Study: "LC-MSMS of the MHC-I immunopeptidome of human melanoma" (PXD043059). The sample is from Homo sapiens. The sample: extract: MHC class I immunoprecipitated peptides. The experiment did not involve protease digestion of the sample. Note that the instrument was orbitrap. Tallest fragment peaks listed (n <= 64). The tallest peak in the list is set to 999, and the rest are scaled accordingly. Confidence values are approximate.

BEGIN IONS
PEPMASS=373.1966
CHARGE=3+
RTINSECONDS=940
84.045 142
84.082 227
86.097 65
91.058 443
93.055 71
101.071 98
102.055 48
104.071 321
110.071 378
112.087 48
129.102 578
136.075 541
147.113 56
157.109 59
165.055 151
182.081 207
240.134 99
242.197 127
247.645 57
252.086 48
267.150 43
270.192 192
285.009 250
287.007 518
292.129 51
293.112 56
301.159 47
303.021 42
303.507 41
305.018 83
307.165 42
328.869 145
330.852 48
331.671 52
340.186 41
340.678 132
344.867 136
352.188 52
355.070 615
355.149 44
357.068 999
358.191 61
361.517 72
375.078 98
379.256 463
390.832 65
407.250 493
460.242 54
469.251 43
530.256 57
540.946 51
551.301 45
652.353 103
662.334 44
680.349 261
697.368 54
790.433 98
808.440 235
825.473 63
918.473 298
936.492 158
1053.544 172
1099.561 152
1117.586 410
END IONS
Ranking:
  RIHSGEKQY: confident, 99%
PTMs: none | Theoretical neutral mass: 1116.5676 Da | Error: +0.3 ppm | Matched intensity: 43% | Bonds covered: 7 of 8 | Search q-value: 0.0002 | From protein: Zinc finger protein 616 (ZNF616, Q08AN1) | Protein positions: 373-381 | Protein's organism: Homo sapiens | Neutral mass: 1116.568 Da | Residues the ladder does not order: R1-I2
Peak assignments:
y1	182.081
b2	270.192
b3	407.250
b4(2+)	247.645
b5	551.301
b6	680.349
b6(2+)	340.678
b7	808.440
b8	936.492
y2-H2O	292.129
y2-NH3	293.112
b5-H2O(2+)	267.150
b6-H2O	662.334
b6-H2O(2+)	331.671
b7-H2O	790.433
b8-H2O	918.473
b8-NH3(2+)	460.242
a2	242.197
a3	379.256
a6	652.353
E-H2O immonium	84.045
K-NH3 immonium	84.082
L/I immonium	86.097
Q immonium	101.071
E immonium	102.055
H immonium	110.071
R-NH3 immonium	112.087
Y immonium	136.075